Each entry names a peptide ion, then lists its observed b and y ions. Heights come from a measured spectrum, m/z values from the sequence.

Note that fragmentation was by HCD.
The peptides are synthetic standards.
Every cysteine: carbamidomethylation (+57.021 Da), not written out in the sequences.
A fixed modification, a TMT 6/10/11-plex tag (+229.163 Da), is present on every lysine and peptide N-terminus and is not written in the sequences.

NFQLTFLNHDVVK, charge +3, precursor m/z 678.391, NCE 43
344.213 44 b1+
345.223 4 y4++
376.276 100 y1+
413.753 13 y5++
470.774 1 y6++
475.344 79 y2+
491.282 40 b2+
574.413 63 y3+
619.340 84 b3+
651.374 2 y9++
672.867 1 b9++
689.440 52 y4+
730.380 4 b10++
732.424 41 b4+
826.498 10 y5+
833.472 41 b5+
940.541 5 y6+
980.540 18 b6+
1053.625 1 y7+
1093.624 8 b7+
1207.667 6 b8+

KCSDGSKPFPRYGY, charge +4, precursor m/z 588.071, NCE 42
182.081 37 y1+
239.103 21 y2+
294.218 19 b1++
374.233 9 b2++
402.166 5 y3+
417.749 11 b3++
475.263 100 b4++
484.281 67 b7+++
503.773 11 b5++
516.632 6 b8+++
558.267 3 y4+
565.655 43 b9+++
587.428 16 b1+
598.006 11 b10+++
628.853 6 y8++
655.320 36 y5+
672.369 6 y9++
700.880 46 y10++
725.918 6 b7++
758.393 4 y11++
801.909 5 y12++
802.388 12 y6+
881.925 5 y13++
899.441 60 y7+
949.518 9 b4+
1093.571 4 b6+

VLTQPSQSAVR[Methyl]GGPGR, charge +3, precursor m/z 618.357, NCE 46
175.119 54 y1+
232.140 2 y2+
329.193 12 y3+
329.239 100 b1+
386.215 17 y4+
392.233 2 y8++
435.749 2 y9++
442.323 72 b2+
443.236 53 y5+
543.294 2 y11++
543.370 51 b3+
591.821 11 y12++
613.353 2 y6+
655.850 3 y13++
671.429 39 b4+
706.374 3 y14++
762.916 2 y15++
811.465 3 b14++
983.572 2 b7+
1141.641 2 b9+
1182.634 2 y12+

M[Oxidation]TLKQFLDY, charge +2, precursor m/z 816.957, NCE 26
377.206 6 b1+
474.801 4 b4++
478.253 3 b2+
538.831 9 b5++
591.337 3 b3+
612.365 18 b6++
668.907 31 b7++
685.319 2 y5+
726.420 100 b8++
948.595 2 b4+
1042.577 4 y6+
1076.654 2 b5+
1155.661 5 y7+
1256.709 7 y8+

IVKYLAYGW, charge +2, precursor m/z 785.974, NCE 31
205.097 5 y1+
262.119 12 y2+
343.254 18 b1+
425.182 5 y3+
442.323 10 b2+
481.826 24 b4++
496.219 1 y4+
538.368 55 b5++
573.886 100 b6++
655.418 78 b7++
683.929 52 b8++
799.581 5 b3+
962.644 5 b4+
1075.728 7 b5+
1129.624 6 y7+
1146.765 7 b6+
1228.693 10 y8+
1309.828 2 b7+

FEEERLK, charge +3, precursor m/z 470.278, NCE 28
245.184 1 y2++
323.234 14 y3++
376.276 16 y1+
377.239 3 b1+
387.755 100 y4++
452.277 12 y5++
460.737 16 b5++
489.360 13 y2+
506.281 12 b2+
516.798 3 y6++
517.279 3 b6++
635.324 37 b3+
764.366 4 b4+

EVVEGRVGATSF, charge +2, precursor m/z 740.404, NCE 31
166.086 13 y1+
253.118 27 y2+
354.166 6 y3+
359.213 88 b1+
425.203 2 y4+
450.261 37 b6++
458.281 60 b2+
482.225 3 y5+
499.795 7 b7++
528.306 7 b8++
557.350 53 b3+
563.825 13 b9++
581.293 6 y6+
614.348 29 b10++
657.864 62 b11++
686.392 83 b4+
737.394 4 y7+
743.414 10 b5+
794.416 100 y8+
899.515 4 b6+
923.458 31 y9+
1022.527 61 y10+
1121.595 75 y11+
1126.642 3 b9+

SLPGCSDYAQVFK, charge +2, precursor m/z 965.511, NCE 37
317.202 100 b1+
376.276 39 y1+
430.286 72 b2+
523.344 51 y2+
527.339 2 b3+
584.361 7 b4+
622.413 27 y3+
744.391 7 b5+
750.471 18 y4+
750.871 5 y11++
807.413 1 y12++
821.508 18 y5+
831.423 3 b6+
946.450 35 b7+
984.572 23 y6+
1099.599 5 y7+
1109.513 10 b8+
1180.551 13 b9+
1186.631 7 y8+
1308.609 16 b10+
1346.661 4 y9+
1403.683 6 y10+
1407.678 7 b11+
1500.735 31 y11+
1554.746 3 b12+
1613.819 3 y12+

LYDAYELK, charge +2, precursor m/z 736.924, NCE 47
343.254 83 b1+
376.276 50 y1+
489.360 27 y2+
506.318 18 b2+
618.402 9 y3+
621.345 100 b3+
692.382 28 b4+
781.466 4 y4+
852.503 5 y5+
855.445 10 b5+
967.530 2 y6+
984.488 6 b6+
1130.593 2 y7+

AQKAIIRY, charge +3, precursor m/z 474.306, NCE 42
182.081 5 y1+
301.207 16 b1+
338.182 5 y2+
393.766 58 b3++
429.284 100 b4++
451.266 4 y3+
485.826 59 b5++
496.826 4 y6++
542.368 19 b6++
560.856 6 y7++
564.350 6 y4+
635.388 9 y5+
786.524 3 b3+
857.561 1 b4+

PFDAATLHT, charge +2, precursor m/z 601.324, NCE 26
120.066 10 y1+
257.124 90 y2+
370.208 5 y3+
541.795 100 b8++
542.293 65 y5+
589.318 35 b3+
613.330 16 y6+
660.355 6 b4+
731.393 13 b5+
832.440 38 b6+
945.524 84 b7+

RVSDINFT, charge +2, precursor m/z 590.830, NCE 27
120.066 5 y1+
267.134 16 y2+
344.203 59 b4++
381.177 2 y3+
386.271 3 b1+
400.745 8 b5++
457.766 92 b6++
485.340 1 b2+
494.261 2 y4+
531.301 100 b7++
572.372 1 b3+
687.399 20 b4+
800.483 12 b5+
914.526 57 b6+
1061.594 6 b7+

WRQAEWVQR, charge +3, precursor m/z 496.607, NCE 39
175.119 100 y1+
201.627 2 y3++
286.679 33 b2++
294.666 2 y4++
303.178 28 y2+
350.708 10 b3++
386.227 8 b4++
402.246 43 y3+
416.250 16 b1+
450.748 98 b5++
536.786 5 y8++
543.788 75 b6++
572.351 19 b2+
588.325 64 y4+
593.322 31 b7++
657.351 24 b8++
717.368 25 y5+
788.405 19 y6+
900.489 10 b5+
916.464 12 y7+
1086.568 5 b6+
1185.637 1 b7+

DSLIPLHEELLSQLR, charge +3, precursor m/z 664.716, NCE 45
175.119 32 y1+
288.203 5 y2+
345.197 35 b1+
416.262 8 y3+
432.229 58 b2+
503.294 10 y4+
545.313 100 b3+
562.807 1 y9++
567.821 3 b8++
616.378 9 y5+
632.343 3 b9++
658.397 66 b4+
729.462 11 y6+
755.450 5 b5+
858.504 11 y7+
868.534 10 b6+
987.547 14 y8+
1124.606 4 y9+
1334.743 1 y11+